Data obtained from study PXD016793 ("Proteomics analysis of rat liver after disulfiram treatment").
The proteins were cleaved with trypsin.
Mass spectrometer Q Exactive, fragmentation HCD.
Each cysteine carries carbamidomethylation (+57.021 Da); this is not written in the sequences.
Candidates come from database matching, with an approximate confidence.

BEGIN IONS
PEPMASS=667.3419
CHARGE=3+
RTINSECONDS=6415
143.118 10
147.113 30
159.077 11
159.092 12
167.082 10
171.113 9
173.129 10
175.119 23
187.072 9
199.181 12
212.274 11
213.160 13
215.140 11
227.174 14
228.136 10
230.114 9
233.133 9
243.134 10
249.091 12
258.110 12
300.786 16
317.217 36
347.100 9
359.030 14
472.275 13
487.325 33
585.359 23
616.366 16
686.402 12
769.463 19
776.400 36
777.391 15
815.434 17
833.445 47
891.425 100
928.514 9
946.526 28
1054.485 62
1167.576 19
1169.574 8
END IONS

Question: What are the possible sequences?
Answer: KIETITM[Oxidation]IYDCEGLGLK, firm, 99%

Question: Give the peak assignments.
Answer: internal-GL-CO at 143.118, y1 at 147.113, internal-EG-CO at 159.077, internal-GL at 171.113, internal-EG at 187.072, internal-TI at 215.140, internal-GLG at 228.136, internal-IE at 243.134, internal-TM[Oxidation] at 249.091, y3 at 317.217, internal-CEG at 347.100, b4 at 472.275, y5 at 487.325, b5 at 585.359, y6 at 616.366, b6 at 686.402, y7 at 776.400, b7-H2O at 815.434, b7 at 833.445, y8 at 891.425, b8-H2O at 928.514, b8 at 946.526, y9 at 1054.485, y10 at 1167.576

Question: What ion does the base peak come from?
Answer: m/z 891.425 is identified as y8, representing the last 8 residues (DCEGLGLK), charge 1+.